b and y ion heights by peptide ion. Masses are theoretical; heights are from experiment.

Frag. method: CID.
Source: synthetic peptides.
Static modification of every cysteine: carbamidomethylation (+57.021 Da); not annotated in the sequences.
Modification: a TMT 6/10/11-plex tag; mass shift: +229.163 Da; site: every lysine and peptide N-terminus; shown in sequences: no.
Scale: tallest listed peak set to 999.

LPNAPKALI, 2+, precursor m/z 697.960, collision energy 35
316.223 20 y3
343.254 410 b1
526.837 140 y8^2+
540.352 70 b6^2+
554.350 40 b3
575.871 200 b7^2+
625.387 90 b4
632.413 380 b8^2+
770.534 190 y5
841.571 60 y6
955.614 30 y7
1052.667 999 y8

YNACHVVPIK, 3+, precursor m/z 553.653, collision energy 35
293.710 50 y3^2+
343.244 20 y4^2+
376.276 60 y1
393.234 50 b1
438.205 430 b5^2+
461.308 10 y6^2+
487.739 659 b6^2+
489.360 30 y2
537.274 709 b7^2+
585.800 50 b8^2+
586.413 999 y3
642.342 10 b9^2+
685.481 300 y4
738.344 80 b4
784.549 40 y5
875.403 30 b5
974.472 10 b6
1073.540 10 b7

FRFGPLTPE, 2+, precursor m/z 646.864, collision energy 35
245.113 420 y2
346.161 70 y3
369.218 30 b4^2+
377.239 20 b1
417.745 30 b5^2+
458.748 100 y8^2+
459.245 50 y4
474.287 230 b6^2+
524.811 999 b7^2+
533.340 140 b2
556.298 30 y5
573.337 150 b8^2+
613.319 10 y6
680.408 20 b3
737.430 50 b4
916.489 40 y8
947.566 130 b6
1048.614 400 b7

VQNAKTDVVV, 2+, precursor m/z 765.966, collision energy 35
329.239 40 b1
457.297 20 b2
500.321 60 b5^2+
550.845 10 b6^2+
571.340 20 b3
608.359 999 b7^2+
642.377 20 b4
657.893 549 b8^2+
707.427 699 b9^2+
889.556 20 y6
960.593 20 y7
999.635 10 b5
1074.636 30 y8
1202.694 40 y9

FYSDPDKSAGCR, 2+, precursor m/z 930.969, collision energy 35
377.239 80 b1
454.253 30 y6^2+
463.208 10 y4
511.766 20 y7^2+
540.302 40 b2
550.240 10 y5
560.293 220 y8^2+
627.334 30 b3
735.387 20 b9^2+
742.361 999 b4
763.898 10 b10^2+
843.914 40 b11^2+
907.498 450 y6
954.441 260 b6
1119.578 849 y8
1234.605 20 y9
1311.698 10 b7
1321.637 20 y10
1484.700 90 y11
1686.820 30 b11

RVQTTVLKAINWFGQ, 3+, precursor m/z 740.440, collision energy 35
351.166 40 y3
357.727 20 b4^2+
386.271 30 b1
408.250 20 b5^2+
457.785 40 b6^2+
485.340 20 b2
514.327 80 b7^2+
537.246 90 y4
596.837 30 y8^2+
613.398 20 b3
651.289 60 y5
653.379 60 y9^2+
692.956 410 b8^2+
702.914 40 y10^2+
714.446 90 b4
728.474 380 b9^2+
764.373 30 y6
785.016 509 b10^2+
803.961 10 y12^2+
815.494 30 b5
835.410 30 y7
842.038 999 b11^2+
867.991 20 y13^2+
914.562 40 b6
917.525 20 y14^2+
935.077 619 b12^2+
1008.612 400 b13^2+
1027.646 60 b7
1037.122 310 b14^2+
1192.668 30 y8
1305.752 30 y9

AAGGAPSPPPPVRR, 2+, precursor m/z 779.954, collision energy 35
301.207 110 b1
331.220 40 y2
372.244 130 b2
409.753 30 y7^2+
429.266 80 b3
430.288 30 y3
486.287 300 b4
501.796 30 y9^2+
527.341 30 y4
537.314 20 y10^2+
557.324 679 b5
594.336 90 y12^2+
624.394 60 y5
629.854 170 y13^2+
692.899 759 b13^2+
721.447 90 y6
741.409 849 b7
818.500 260 y7
905.532 20 y8
935.515 20 b9
1002.584 320 y9
1032.568 30 b10
1073.621 50 y10
1130.643 40 y11
1187.664 30 y12
1228.689 60 b12
1258.702 40 y13
1384.790 999 b13

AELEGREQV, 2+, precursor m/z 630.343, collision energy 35
246.145 20 y2
266.148 10 y4^2+
301.207 230 b1
359.180 20 y6^2+
375.187 10 y3
415.722 30 y7^2+
430.250 410 b2
443.253 270 b6^2+
480.243 10 y8^2+
507.775 569 b7^2+
531.289 260 y4
543.334 340 b3
571.804 839 b8^2+
588.310 929 y5
672.377 999 b4
717.353 180 y6
729.398 120 b5
830.437 400 y7
885.499 40 b6
959.479 260 y8
1014.542 90 b7

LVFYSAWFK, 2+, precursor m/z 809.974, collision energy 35
343.254 889 b1
376.276 509 y1
434.250 20 y5^2+
442.323 999 b2
523.344 739 y2
589.391 719 b3
638.850 50 y8^2+
709.423 659 y3
752.454 539 b4
780.461 559 y4
839.486 310 b5
867.493 729 y5
910.524 350 b6
1030.556 430 y6
1096.603 200 b7
1177.624 539 y7
1243.671 80 b8
1276.693 240 y8

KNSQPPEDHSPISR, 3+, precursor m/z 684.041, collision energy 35
262.151 20 y2
280.164 40 y5^2+
294.218 30 b1^2+
351.239 50 b2^2+
375.235 10 y3
394.755 120 b3^2+
458.784 949 b4^2+
472.288 110 y4
507.311 170 b5^2+
519.254 150 y9^2+
555.837 20 b6^2+
559.320 280 y5
567.781 999 y10^2+
587.428 90 b1
620.359 330 b7^2+
631.810 80 y11^2+
675.326 190 y12^2+
677.872 739 b8^2+
696.379 759 y6
701.471 40 b2
732.347 40 y13^2+
746.401 50 b9^2+
788.503 40 b3
789.917 80 b10^2+
811.406 80 y7
894.986 20 b12^2+
916.562 639 b4
938.502 190 b13^2+
940.448 100 y8
1037.501 110 y9
1134.554 360 y10
1349.644 10 y12

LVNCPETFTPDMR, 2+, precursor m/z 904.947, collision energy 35
306.159 699 y2
343.254 350 b1
421.186 30 y3
442.323 170 b2
498.726 30 y8^2+
518.239 90 y4
547.253 10 y9^2+
556.366 210 b3
619.287 110 y5
627.268 50 y10^2+
684.290 30 y11^2+
716.396 330 b4
733.824 20 y12^2+
766.355 110 y6
813.449 30 b5
867.403 420 y7
942.492 310 b6
996.445 60 y8
1043.539 140 b7
1093.498 360 y9
1190.608 210 b8
1253.529 150 y10
1291.655 320 b9
1367.572 270 y11
1388.708 10 b10
1466.640 230 y12
1503.735 999 b11
1634.776 90 b12

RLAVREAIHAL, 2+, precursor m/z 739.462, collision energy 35
340.198 242 y3
386.271 258 b1
405.235 64 y7^2+
413.285 48 b5^2+
453.282 48 y4
454.769 32 y8^2+
477.806 161 b6^2+
490.288 32 y9^2+
499.355 97 b2
513.325 193 b7^2+
524.319 177 y5
569.867 161 b8^2+
570.393 161 b3
638.396 725 b9^2+
653.362 403 y6
669.461 81 b4
673.915 999 b10^2+
809.463 113 y7
825.562 322 b5
908.531 97 y8
954.605 64 b6
979.568 226 y9
1025.642 48 b7
1092.652 725 y10
1138.726 97 b8

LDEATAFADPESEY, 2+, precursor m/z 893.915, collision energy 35
343.254 10 b1
398.156 20 y3
458.281 50 b2
527.198 10 y4
587.324 20 b3
624.251 460 y5
658.361 80 b4
739.278 589 y6
759.409 170 b5
810.315 280 y7
830.446 999 b6
957.384 869 y8
977.514 490 b7
1028.421 130 y9
1048.551 809 b8
1129.468 60 y10
1163.578 929 b9
1200.505 10 y11
1389.674 70 b11
1476.706 30 b12

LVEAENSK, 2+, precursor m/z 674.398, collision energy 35
343.254 659 b1
353.700 30 y4^2+
376.276 460 y1
389.219 20 y5^2+
442.323 659 b2
463.308 450 y2
503.274 50 y7^2+
571.365 959 b3
577.351 599 y3
642.402 709 b4
706.393 260 y4
771.445 490 b5
777.430 989 y5
885.488 290 b6
906.473 809 y6
972.520 200 b7
1005.541 999 y7